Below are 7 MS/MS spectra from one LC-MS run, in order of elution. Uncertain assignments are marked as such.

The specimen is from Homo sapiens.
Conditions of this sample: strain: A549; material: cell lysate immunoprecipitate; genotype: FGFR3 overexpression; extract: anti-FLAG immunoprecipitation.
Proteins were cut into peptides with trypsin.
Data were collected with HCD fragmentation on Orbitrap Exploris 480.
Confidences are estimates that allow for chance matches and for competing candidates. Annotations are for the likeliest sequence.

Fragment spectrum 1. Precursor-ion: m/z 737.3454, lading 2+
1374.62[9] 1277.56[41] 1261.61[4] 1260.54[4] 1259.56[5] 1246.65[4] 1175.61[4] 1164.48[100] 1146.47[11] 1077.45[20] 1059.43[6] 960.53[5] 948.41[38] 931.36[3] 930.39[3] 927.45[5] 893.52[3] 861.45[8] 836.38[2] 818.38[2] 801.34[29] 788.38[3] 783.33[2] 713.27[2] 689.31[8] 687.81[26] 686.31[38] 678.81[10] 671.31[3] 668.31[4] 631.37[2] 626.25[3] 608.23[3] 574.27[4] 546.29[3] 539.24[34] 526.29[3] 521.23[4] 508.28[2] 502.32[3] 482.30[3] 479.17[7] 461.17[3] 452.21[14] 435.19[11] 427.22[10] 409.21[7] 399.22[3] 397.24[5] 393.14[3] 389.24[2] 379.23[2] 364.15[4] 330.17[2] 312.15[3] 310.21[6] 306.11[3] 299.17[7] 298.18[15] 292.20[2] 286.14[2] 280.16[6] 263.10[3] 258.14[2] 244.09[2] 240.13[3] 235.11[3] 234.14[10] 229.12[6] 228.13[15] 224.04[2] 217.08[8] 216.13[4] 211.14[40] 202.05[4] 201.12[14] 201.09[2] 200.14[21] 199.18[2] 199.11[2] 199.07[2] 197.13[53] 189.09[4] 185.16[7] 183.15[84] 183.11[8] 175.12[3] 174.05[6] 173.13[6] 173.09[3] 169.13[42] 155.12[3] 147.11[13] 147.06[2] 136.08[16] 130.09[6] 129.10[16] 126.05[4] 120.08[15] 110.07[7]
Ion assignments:
imm(F)	120.08
y1-H2O	129.10
y1-NH3	130.09
y1	147.11
a2	169.13
int LS-CO	173.13
int LS-H2O	183.11
int PL-CO	183.15
int SE-CO	189.09
b2	197.13
int SE-H2O	199.07
int LS	201.12
int PL	211.14
y2-H2O	216.13
int SE	217.08
y2	234.14
int FS	235.11
int FD	263.10
int PLS-H2O	280.16
b3-H2O	292.20
int PLS	298.18
int SW[+31.9898]	306.11
b3	310.21
int LSE-H2O	312.15
int LSE	330.17
int SEF	364.15
b4-H2O	379.23
int SW[+31.9898]S	393.14
b4	397.24
int PLSE	427.22
y3-NH3	435.19
y3	452.21
int SEFD	479.17
y4-H2O	521.23
b5	526.29
y4	539.24
y5-H2O	668.31
y11-H2O++	678.81
y5	686.31
y11++	687.81
int PLSEFD	689.31
y6-H2O	783.33
b7	788.38
y6	801.34
y7-H2O	930.39
y7	948.41
y8-H2O	1059.43
y8	1077.45
y9-H2O	1146.47
y9	1164.48
y10-H2O	1259.56
y10-NH3	1260.54
y10	1277.56
y11	1374.62
Best match: VPLSEFDFSW[+31.9898]SK (prob. 0.90)
PTMs: dioxidation on W10
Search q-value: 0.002
Source protein: ATP-dependent RNA helicase DDX18 (DDX18, Q9NVP1)
Position in protein: 546-557
Neutral mass: 1472.676 Da

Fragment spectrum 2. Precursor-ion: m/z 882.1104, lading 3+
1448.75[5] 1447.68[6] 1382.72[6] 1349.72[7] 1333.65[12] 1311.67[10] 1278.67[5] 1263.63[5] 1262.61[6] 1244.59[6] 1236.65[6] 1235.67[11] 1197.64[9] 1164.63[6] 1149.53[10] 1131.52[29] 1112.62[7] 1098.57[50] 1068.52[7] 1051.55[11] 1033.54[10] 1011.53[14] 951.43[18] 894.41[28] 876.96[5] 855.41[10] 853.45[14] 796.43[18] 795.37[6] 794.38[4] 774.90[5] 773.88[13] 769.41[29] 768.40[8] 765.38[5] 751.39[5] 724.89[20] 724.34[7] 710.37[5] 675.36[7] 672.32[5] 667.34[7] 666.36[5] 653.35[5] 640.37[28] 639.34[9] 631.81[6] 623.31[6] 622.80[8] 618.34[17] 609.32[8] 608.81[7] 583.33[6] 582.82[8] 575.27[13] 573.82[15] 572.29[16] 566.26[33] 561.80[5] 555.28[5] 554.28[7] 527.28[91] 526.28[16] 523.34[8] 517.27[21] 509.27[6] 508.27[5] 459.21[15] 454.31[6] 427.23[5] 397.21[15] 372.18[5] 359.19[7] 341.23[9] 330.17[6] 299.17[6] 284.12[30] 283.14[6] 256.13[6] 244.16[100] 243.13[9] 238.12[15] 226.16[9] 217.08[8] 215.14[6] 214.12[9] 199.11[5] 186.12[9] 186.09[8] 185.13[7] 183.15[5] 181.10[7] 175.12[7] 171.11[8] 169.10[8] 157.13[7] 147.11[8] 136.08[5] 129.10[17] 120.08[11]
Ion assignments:
y1-H2O	129.10
y1	147.11
a2	157.13
int PA	169.10
int PT-CO	171.11
int PT-H2O	181.10
b2	185.13
int AN	186.09
int NV-CO	186.12
int PT	199.11
int NV	214.12
int TL	215.14
int SE	217.08
y2-H2O	226.16
int GPT-H2O	238.12
int EL	243.13
y2	244.16
int GPT	256.13
int EGP	284.12
int LAN	299.17
int SEL	330.17
b3	341.23
y3	359.19
int LPAD	397.21
b9-H3PO4++	427.23
b4	454.31
int SELE	459.21
y5-H2O	509.27
b5-H3PO4	523.34
b11-H3PO4++	526.28
y5	527.28
b11-H2O++	566.26
b11++	575.27
b12-H3PO4++	582.82
b13-H3PO4++	618.34
b12-H2O++	622.80
b12++	631.81
y6	640.37
b14-H3PO4++	675.36
b14++	724.34
b15-H3PO4++	724.89
y7-H2O	751.39
y7	769.41
b15++	773.88
b8-H3PO4	796.43
b9-H3PO4	853.45
b8	894.41
b9	951.43
y9	1011.53
b11-H3PO4	1051.55
y10	1098.57
b11-H2O	1131.52
b11	1149.53
b12-H3PO4	1164.63
y11	1197.64
b13-H3PO4	1235.67
b12-H2O	1244.59
b12	1262.61
y12	1311.67
b13	1333.65
b14-H3PO4	1349.72
y13	1382.72
b14	1447.68
Best match: IARLS[+79.9663]SGEGPTLANVSELELPADPK (prob. 0.70); or IARLSS[+79.9663]GEGPTLANVSELELPADPK (prob. 0.30)
The doubt is over which residue is modified.
Source protein: Fibroblast growth factor receptor 3 (FGFR3, P22607)
Position in protein: 440-464
Neutral mass: 2643.309 Da

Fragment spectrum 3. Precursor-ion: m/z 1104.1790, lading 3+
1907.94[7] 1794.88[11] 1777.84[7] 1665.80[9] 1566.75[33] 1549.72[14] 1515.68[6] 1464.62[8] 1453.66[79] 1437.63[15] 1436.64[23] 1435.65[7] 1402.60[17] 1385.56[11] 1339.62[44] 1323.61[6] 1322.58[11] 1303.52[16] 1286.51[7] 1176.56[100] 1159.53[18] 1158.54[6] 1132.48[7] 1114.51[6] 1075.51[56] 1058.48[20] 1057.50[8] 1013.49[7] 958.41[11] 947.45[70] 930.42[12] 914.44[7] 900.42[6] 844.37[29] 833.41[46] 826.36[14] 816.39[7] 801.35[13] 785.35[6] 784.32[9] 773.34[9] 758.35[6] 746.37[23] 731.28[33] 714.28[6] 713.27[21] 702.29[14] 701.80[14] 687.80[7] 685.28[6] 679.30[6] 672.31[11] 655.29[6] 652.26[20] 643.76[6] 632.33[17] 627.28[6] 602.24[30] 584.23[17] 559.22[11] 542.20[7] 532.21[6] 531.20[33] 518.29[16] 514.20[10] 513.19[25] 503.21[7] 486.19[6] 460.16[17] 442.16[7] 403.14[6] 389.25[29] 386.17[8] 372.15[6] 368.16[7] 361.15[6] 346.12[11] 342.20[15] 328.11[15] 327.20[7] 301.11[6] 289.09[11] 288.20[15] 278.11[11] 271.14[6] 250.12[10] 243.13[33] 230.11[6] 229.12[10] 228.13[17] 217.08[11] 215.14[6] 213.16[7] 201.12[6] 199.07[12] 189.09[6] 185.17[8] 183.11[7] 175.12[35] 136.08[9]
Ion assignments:
imm(Y)	136.08
y1	175.12
int VI-CO	185.17
a2	189.09
b2-H2O	199.07
int EV-CO	201.12
int VI	213.16
int TL	215.14
b2	217.08
int IN	228.13
int EV	229.12
int TQ	230.11
int EI	243.13
int NY-CO	250.12
int NGV	271.14
int NY	278.11
y2	288.20
int NC[+71.0371]	289.09
int VIN	327.20
b3-H2O	328.11
int VIE	342.20
b3	346.12
y3	389.25
b4	403.14
b5-H2O	442.16
int NC[+71.0371]NG	460.16
b6-H2O	513.19
y4	518.29
b6	531.20
b7-H2O	584.23
b7	602.24
y5	632.33
b8-H2O	713.27
b8	731.28
y6	746.37
y7-NH3	816.39
b9-H2O	826.36
y7	833.41
b9	844.37
y8-NH3	930.42
y8	947.45
b10	958.41
y9-H2O	1057.50
y9-NH3	1058.48
y9	1075.51
y10-H2O	1158.54
y10-NH3	1159.53
y10	1176.56
b13	1303.52
y11-NH3	1322.58
y11	1339.62
b14-NH3	1385.56
b14	1402.60
y12-H2O	1435.65
y12-NH3	1436.64
y12	1453.66
b15	1515.68
y13-NH3	1549.72
y13	1566.75
y14	1665.80
y15-NH3	1777.84
y16	1907.94
Best match: DTEGGAAEINC[+71.0371]NGVIEVINYTQNSNNETLR at M+1 (prob. 0.90)
Source protein: SRSF protein kinase 1 (SRPK1, Q96SB4)
Position in protein: 346-375
Neutral mass: 3309.515 Da (M+1 peak)

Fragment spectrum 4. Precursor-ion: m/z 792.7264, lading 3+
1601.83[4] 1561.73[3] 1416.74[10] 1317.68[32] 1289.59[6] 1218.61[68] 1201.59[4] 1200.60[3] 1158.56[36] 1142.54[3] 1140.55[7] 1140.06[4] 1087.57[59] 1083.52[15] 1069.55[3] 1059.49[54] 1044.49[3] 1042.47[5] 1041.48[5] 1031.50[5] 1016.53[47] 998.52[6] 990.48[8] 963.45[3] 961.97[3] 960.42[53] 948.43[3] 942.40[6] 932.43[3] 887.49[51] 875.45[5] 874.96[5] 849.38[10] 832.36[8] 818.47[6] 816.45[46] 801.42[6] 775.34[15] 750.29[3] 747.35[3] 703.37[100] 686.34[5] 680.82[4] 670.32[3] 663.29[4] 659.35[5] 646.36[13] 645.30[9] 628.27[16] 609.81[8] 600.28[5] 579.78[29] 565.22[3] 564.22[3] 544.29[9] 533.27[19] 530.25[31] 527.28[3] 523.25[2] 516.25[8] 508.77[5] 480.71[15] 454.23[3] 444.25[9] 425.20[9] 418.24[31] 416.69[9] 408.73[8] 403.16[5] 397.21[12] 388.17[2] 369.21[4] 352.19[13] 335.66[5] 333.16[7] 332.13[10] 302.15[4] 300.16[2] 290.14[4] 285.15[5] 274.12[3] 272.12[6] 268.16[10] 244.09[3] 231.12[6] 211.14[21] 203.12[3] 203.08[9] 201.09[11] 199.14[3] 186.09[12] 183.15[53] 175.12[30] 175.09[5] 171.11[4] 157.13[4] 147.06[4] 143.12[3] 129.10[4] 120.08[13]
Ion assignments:
imm(F)	120.08
int LG-CO	143.12
int LG	171.11
int MA-CO	175.09
y1	175.12
a2	183.15
int GQ	186.09
int VV	199.14
int AE	201.09
int MA	203.08
int VM-CO	203.12
b2	211.14
int VM	231.12
int GEG	244.09
b3	268.16
int AEA	272.12
int GQV	285.15
y2	290.14
int LGE	300.16
int VMA	302.15
int MAE	332.13
y6++	352.19
a4	369.21
b4	397.21
y7++	408.73
y3	418.24
y8++	444.25
b5	454.23
y9++	508.77
y4	533.27
y10++	544.29
y11++	609.81
b6	628.27
y5	646.36
y12++	659.35
y6-NH3	686.34
y6	703.37
a7	747.35
b7	775.34
y15++	801.42
y7	816.45
b8	832.36
y8	887.49
b9-H2O	942.40
b9	960.42
y17++	961.97
y18++	990.48
y9-H2O	998.52
y9	1016.53
a10	1031.50
b10-H2O	1041.48
b10-H2O isotope	1042.47
b10	1059.49
y10-H2O	1069.55
y20++	1083.52
y10	1087.57
y21++	1140.06
b11-H2O	1140.55
b11	1158.56
y11-H2O	1200.60
y11-NH3	1201.59
y11	1218.61
b12	1289.59
y12	1317.68
y13	1416.74
y15	1601.83
Best match: PLGEGC[+71.0371]FGQVVMAEAIGIDKDR (prob. 0.90)
Source protein: Fibroblast growth factor receptor 3 (FGFR3, P22607)
Position in protein: 477-498
Neutral mass: 2375.157 Da

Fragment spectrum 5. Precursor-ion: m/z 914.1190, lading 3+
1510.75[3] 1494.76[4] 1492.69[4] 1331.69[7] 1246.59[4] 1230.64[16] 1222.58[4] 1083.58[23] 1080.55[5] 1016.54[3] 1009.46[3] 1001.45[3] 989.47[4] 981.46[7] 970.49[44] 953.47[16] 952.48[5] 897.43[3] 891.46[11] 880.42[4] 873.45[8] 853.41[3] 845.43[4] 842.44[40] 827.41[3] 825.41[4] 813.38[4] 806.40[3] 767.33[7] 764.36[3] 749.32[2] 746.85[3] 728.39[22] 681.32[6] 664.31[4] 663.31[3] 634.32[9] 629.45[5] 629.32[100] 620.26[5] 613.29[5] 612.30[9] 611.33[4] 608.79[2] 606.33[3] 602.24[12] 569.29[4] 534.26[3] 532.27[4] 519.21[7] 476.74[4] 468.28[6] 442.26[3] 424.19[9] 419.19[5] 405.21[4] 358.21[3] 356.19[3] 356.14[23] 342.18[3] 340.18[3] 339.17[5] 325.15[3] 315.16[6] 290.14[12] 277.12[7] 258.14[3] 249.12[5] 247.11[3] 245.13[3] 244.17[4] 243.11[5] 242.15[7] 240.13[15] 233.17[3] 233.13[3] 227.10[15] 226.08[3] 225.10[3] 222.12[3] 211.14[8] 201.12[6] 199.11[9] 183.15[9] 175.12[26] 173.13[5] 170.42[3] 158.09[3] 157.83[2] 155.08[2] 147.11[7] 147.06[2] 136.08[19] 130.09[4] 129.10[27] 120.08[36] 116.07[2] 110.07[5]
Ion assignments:
imm(F)	120.08
imm(Y)	136.08
y1-NH3	158.09
y1	175.12
int PI-CO	183.15
int PE-CO	199.11
int PI	211.14
int PE	227.10
b2-H2O	240.13
int KP[+15.9949]	242.15
int QN	243.11
int FP	245.13
int TF	249.12
b2	258.14
int P[+15.9949]Y	277.12
y2	290.14
y5++	315.16
int PEE	356.14
int IQN	356.19
int FPI	358.21
int KP[+15.9949]Y	405.21
y3	419.19
int P[+15.9949]YF	424.19
y8-H2O++	476.74
int PEEY	519.21
y4	532.27
b4	534.26
y5-NH3	612.30
int PEEYT	620.26
y5	629.32
int P[+15.9949]YFPI	634.32
b5-H2O	663.31
b5	681.32
y6	728.39
b12-H2O++	746.85
y7-NH3	825.41
y7	842.44
b7-H2O	873.45
b7	891.46
y8-H2O	952.48
y8-NH3	953.47
y8	970.49
y9	1083.58
y10	1230.64
b10	1246.59
y11	1331.69
b12-H2O	1492.69
y12	1494.76
Best match: EKP[+15.9949]YFPIPEEYTFIQNVPLEDR (prob. 0.75)
Neutral mass: 2739.335 Da

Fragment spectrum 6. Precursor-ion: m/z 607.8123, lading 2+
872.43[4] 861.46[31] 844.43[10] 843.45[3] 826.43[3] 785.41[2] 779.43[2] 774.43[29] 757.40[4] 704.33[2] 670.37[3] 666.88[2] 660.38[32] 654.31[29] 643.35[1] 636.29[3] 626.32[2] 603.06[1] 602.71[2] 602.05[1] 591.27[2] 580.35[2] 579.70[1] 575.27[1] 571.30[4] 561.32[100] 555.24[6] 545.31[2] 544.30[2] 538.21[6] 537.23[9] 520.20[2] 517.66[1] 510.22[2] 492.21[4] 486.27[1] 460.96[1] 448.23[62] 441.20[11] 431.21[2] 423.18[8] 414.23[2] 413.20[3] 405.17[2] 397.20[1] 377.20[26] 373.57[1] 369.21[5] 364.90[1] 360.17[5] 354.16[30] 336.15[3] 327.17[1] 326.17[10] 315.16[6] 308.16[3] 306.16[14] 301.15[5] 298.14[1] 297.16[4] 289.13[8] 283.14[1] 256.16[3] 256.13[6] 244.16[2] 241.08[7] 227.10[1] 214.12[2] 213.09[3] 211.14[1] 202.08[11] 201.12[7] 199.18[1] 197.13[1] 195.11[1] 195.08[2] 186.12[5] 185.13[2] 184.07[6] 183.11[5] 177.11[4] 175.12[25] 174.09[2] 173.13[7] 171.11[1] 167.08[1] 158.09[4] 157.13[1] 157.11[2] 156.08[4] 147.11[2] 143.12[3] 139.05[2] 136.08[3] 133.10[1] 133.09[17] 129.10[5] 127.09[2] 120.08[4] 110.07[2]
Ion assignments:
y1-H2O	157.11
int LA-CO	157.13
y1-NH3	158.09
int LS-CO	173.13
int SN-CO	174.09
y1	175.12
int LS-H2O	183.11
int SN-H2O	184.07
int LA	185.13
int NV-CO	186.12
int LS	201.12
int SN	202.08
a2	213.09
int NV	214.12
b2	241.08
int LAA	256.16
int SNV-H2O	283.14
y2-NH3	289.13
int LSN-H2O	297.16
int SNV	301.15
y2	306.16
int LSN	315.16
a3	326.17
b3-H2O	336.15
b3	354.16
y3-NH3	360.17
y3	377.20
a4	413.20
int LSNV	414.23
b4-H2O	423.18
y4-NH3	431.21
b4	441.20
y4	448.23
b5-H2O	537.23
b5-NH3	538.21
b5	555.24
y5	561.32
b6-H2O	636.29
y6-NH3	643.35
b6	654.31
y6	660.38
y7-NH3	757.40
y7	774.43
y8-H2O	843.45
y8-NH3	844.43
y8	861.46
Best match: [-18.0106]-EELSNVLAAMR (prob. 0.75)
Neutral mass: 1213.610 Da

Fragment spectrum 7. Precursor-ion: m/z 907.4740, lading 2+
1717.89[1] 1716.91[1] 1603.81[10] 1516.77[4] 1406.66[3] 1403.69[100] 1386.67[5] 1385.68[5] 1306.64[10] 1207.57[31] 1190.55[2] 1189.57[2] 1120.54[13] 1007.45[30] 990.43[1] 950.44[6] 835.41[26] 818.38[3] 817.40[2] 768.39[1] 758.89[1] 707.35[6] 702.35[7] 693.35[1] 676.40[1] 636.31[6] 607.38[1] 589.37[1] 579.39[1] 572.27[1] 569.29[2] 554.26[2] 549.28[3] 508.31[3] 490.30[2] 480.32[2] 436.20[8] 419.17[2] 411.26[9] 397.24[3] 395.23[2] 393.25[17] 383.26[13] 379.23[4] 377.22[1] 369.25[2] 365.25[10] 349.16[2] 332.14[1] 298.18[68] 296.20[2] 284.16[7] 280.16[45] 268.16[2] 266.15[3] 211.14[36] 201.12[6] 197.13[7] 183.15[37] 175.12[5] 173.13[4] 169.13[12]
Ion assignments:
int PV-CO	169.13
int LS-CO	173.13
y1	175.12
a2	183.15
int PV	197.13
int LS	201.12
b2	211.14
int PVS-H2O	266.15
b3-H2O	280.16
int PVS	284.16
b3	298.18
y2-NH3	332.14
y2	349.16
a4	383.26
b4-H2O	393.25
int SLPV	397.24
b4	411.26
y3-NH3	419.17
y3	436.20
b5-H2O	490.30
b5	508.31
y4	549.28
int PVSLGD	569.29
a6	579.39
b6-H2O	589.37
b6	607.38
y5	636.31
b7-H2O	676.40
y13-H2O++	693.35
y13++	702.35
y6	707.35
y14++	758.89
y7-H2O	817.40
y7-NH3	818.38
y7	835.41
y8	950.44
y9-NH3	990.43
y9	1007.45
y10	1120.54
y11-H2O	1189.57
y11	1207.57
y12	1306.64
y13-H2O	1385.68
y13-NH3	1386.67
y13	1403.69
y14	1516.77
y15	1603.81
Best match: PLSLPVSLGDQASISC[+71.0371]R (prob. 0.90)
Neutral mass: 1812.933 Da